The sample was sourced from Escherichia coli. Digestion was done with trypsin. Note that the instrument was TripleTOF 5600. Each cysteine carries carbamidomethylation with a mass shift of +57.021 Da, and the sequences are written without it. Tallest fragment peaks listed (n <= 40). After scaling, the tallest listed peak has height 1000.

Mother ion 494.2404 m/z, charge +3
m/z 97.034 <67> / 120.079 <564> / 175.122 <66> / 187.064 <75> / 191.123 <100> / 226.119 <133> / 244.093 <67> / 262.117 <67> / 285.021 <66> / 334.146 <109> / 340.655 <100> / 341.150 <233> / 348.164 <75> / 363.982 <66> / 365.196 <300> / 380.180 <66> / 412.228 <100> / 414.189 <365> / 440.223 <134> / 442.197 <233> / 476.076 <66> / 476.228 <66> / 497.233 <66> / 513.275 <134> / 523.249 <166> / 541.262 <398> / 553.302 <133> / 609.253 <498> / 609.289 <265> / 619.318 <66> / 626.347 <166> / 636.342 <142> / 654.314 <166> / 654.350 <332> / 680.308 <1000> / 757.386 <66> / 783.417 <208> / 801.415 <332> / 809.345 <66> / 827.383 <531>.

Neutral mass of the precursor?
1479.699 Da, which is the difference m/z − 1.00728 multiplied by 3.

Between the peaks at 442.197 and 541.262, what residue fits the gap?
A gap of 99.065 fits valine (V), residue mass 99.068.

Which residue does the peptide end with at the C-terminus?
Arginine, symbol R.

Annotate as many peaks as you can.
y1 +R = 175.122; y2 +W[+3.9949] = 365.196; y4 +DE = 609.253; y5 +A = 680.308; y5²⁺ = 340.655; y6 +F = 827.383; y6²⁺ = 414.189; b4 = 442.197; b5 +V = 541.262; b6 +I = 654.350; b7 +F = 801.415; y2-NH3 = 348.164; y3-H2O = 476.228; y6-H2O = 809.345; b5-H2O = 523.249; b6-H2O = 636.342; b7-H2O = 783.417; internal PQ = 226.119; internal QD = 244.093; internal PQD = 341.150; internal PQDVI = 553.302; immonium F = 120.079

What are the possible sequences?
TPQDVIFADEW[+3.9949]R (prob. 90%)

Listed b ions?
b4, b5, b6 and b7.

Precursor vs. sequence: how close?
The expected m/z is 494.2404, making the error 0.0 ppm.